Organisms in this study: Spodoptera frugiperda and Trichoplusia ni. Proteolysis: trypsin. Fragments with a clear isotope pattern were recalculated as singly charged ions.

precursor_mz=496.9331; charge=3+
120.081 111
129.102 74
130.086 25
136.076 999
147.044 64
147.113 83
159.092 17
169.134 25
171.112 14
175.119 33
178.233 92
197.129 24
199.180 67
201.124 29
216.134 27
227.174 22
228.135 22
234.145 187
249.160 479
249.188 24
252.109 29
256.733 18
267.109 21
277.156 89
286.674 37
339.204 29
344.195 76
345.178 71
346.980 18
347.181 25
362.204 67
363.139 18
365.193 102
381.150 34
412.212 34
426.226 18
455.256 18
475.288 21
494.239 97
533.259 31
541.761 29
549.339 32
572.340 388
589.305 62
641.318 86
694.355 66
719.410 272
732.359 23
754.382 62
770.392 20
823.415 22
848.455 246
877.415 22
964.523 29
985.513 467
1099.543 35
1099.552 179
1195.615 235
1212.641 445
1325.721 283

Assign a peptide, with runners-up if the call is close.
1. YLLNHEFPLQSK, confident, 99%

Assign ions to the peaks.
120.081 = immonium F, 129.102 = y1-H2O, 130.086 = y1-NH3, 136.076 = immonium Y, 147.113 = y1, 199.180 = int LL-CO, 216.134 = y2-H2O, 227.174 = int LL, 228.135 = int LN, 234.145 = y2, 249.160 = a2, 252.109 = int NH, 267.109 = int HE, 277.156 = b2, 286.674 = y5^2+, 339.204 = int PLQ, 344.195 = y3-H2O, 345.178 = y3-NH3, 362.204 = y3, 363.139 = int NHE-H2O, 365.193 = int LNH, 381.150 = int NHE, 475.288 = y4, 494.239 = int LNHE, 541.761 = y9-NH3^2+, 572.340 = y5, 719.410 = y6, 770.392 = b6, 848.455 = y7, 985.513 = y8, 1099.552 = y9, 1195.615 = y10-NH3, 1212.641 = y10, 1325.721 = y11

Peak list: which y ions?
y1, y2, y3, y4, y5, y6, y7, y8, y9, y10 and y11.